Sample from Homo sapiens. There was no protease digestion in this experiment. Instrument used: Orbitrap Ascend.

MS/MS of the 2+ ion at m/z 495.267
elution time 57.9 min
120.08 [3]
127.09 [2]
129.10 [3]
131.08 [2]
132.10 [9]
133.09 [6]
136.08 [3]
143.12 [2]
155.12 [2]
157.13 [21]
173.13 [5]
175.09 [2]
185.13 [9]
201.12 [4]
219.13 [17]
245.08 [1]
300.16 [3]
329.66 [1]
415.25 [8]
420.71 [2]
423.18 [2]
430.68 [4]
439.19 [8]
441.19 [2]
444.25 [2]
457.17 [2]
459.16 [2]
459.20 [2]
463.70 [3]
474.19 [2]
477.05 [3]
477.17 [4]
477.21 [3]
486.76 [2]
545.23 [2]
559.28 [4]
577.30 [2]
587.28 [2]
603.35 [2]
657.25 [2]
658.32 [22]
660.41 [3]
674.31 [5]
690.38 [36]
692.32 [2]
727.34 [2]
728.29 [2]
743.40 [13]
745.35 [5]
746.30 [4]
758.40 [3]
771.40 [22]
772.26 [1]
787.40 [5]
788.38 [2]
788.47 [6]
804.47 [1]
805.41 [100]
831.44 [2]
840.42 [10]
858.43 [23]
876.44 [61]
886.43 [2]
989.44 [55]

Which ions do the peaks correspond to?
132.10 (y_1+); 157.13 (a_2+); 185.13 (b_2+); 201.12 (y_2-H2O+); 219.13 (y_2+); 300.16 (b_3+); 329.66 (b_6++); 420.71 (b_8-H2O++); 474.19 (internal DSRD); 486.76 (precursor-NH3++); 603.35 (y_5+); 658.32 (b_6+); 690.38 (y_6+); 743.40 (a_7+); 771.40 (b_7+); 787.40 (y_7-H2O+); 788.38 (y_7-NH3+); 805.41 (y_7+); 840.42 (b_8-H2O+); 858.43 (b_8+); 876.44 (y_8+)

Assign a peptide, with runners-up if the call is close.
LADSRDISL (confidence 0.99)

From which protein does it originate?
Phosphatidate phosphatase LPIN3 (LPIN3, Q9BQK8), residues 446 to 454.

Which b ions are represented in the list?
b2, b3, b6, b7 and b8.

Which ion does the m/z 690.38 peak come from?
m/z 690.38: y_6+, the last 6 residues (SRDISL), charge 1+.